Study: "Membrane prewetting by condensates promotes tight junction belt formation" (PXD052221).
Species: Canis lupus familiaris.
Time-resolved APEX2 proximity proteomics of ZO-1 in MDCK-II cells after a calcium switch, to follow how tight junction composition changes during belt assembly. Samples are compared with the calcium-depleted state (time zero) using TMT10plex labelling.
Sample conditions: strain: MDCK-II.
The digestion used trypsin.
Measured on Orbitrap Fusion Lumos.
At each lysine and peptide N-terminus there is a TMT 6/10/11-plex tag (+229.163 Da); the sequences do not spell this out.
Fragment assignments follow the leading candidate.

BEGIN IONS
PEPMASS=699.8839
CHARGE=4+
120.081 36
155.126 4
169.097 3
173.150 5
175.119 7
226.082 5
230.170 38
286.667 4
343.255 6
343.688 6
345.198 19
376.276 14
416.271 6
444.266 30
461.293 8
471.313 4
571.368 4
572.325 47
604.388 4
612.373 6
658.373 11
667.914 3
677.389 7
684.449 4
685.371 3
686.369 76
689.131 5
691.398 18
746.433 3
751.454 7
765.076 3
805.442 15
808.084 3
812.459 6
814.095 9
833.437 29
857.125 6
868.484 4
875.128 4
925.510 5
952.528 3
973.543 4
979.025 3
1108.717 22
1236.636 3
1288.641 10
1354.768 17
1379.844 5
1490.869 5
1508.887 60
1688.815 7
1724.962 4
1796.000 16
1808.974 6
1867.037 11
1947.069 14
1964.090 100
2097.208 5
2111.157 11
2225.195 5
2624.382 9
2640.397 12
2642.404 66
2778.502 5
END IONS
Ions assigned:
m/z 376.28: y_1 +K
m/z 604.39: y_3 +VE
m/z 751.45: y_4 +F
m/z 1108.72: y_5 +K
m/z 612.37: y_6++ +D
m/z 1379.84: y_7 +R
m/z 1508.89: y_8 +E
m/z 812.46: y_9++ +D
m/z 1724.96: y_10 +T
m/z 1796.00: y_11 +A
m/z 1867.04: y_12 +A
m/z 1964.09: y_13 +P
m/z 2111.16: y_14 +F
m/z 2225.20: y_15 +N
m/z 345.20: b_1 +D
m/z 444.27: b_2 +V
m/z 572.33: b_3 +Q
m/z 686.37: b_4 +N
m/z 833.44: b_5 +F
m/z 1288.64: b_10
m/z 1688.82: b_13 +ERD
m/z 1490.87: y_8-H2O
m/z 746.43: y_8-NH3++
m/z 925.51: y_12-NH3++
m/z 1947.07: y_13-NH3
m/z 973.54: y_13-H2O++
m/z 416.27: a_2
m/z 658.37: a_4
m/z 805.44: a_5
m/z 169.10: int. PA
m/z 120.08: F immonium
m/z 230.17: whole tag
Shortlist:
* DVQNFPAATDERDKFVEK, secure
Mods: only the fixed ones | Formula: C116[13C]12H201N28[15N]3O38 | Precursor mass error: +0.1 ppm | Share of listed intensity explained: 71% | Cleavages seen: 16 of 17 | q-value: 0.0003 | Taxon: Canis lupus | Observed mass: 2795.506 Da